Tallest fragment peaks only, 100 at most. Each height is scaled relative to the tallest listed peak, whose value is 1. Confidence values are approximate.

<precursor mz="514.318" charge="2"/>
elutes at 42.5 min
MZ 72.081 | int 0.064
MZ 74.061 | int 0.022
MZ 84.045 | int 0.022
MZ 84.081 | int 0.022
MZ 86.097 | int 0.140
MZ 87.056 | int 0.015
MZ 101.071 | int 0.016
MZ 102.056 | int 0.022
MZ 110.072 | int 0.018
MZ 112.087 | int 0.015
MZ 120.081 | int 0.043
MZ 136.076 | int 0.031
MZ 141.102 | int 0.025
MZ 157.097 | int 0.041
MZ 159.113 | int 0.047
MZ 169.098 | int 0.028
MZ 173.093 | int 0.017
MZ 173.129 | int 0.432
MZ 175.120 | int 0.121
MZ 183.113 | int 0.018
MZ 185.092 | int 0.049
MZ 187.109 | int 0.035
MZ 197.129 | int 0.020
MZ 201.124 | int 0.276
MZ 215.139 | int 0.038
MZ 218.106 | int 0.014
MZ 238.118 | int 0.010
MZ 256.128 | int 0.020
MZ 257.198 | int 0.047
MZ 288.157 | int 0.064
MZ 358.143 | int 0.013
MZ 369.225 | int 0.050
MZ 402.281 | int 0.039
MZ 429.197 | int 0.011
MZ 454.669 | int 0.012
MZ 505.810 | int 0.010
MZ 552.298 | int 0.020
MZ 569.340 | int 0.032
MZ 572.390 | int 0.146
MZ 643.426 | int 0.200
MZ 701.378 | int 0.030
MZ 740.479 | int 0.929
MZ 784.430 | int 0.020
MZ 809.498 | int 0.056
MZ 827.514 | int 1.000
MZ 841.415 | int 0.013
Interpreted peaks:
- 827.51: y8
- 740.48: y7
- 173.13: a2
- 201.12: b2
- 643.43: y6
- 572.39: y5
- 86.10: immonium L/I
- 175.12: y1
- 72.08: immonium V
- 288.16: b3
- 809.50: y8-18
- 185.09: int. SP
- 157.10: int. SP-28
- 402.28: y3
- 169.10: int. PA
- 141.10: int. PA-28
- 84.08: immonium K-17
- 256.13: int. SPA
- 183.11: b2-18
- 112.09: immonium R-17
- 505.81: parent-17^2+
- 238.12: int. SPA-18
Assignment: SISPAGIVKR
Probability: 0.99
Calculated mass: 1026.6186 Da
Cleavages seen: 6 of 9
Protein: Histone deacetylase 11 (HDAC11, Q96DB2)
Taxon: Homo sapiens
Neutral mass: 1026.621 Da

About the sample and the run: Derived from Homo sapiens. Experimental condition: extract: MHC class I immunoprecipitated peptides. No digest: the peptides were measured without adding a protease. Note that the instrument was orbitrap.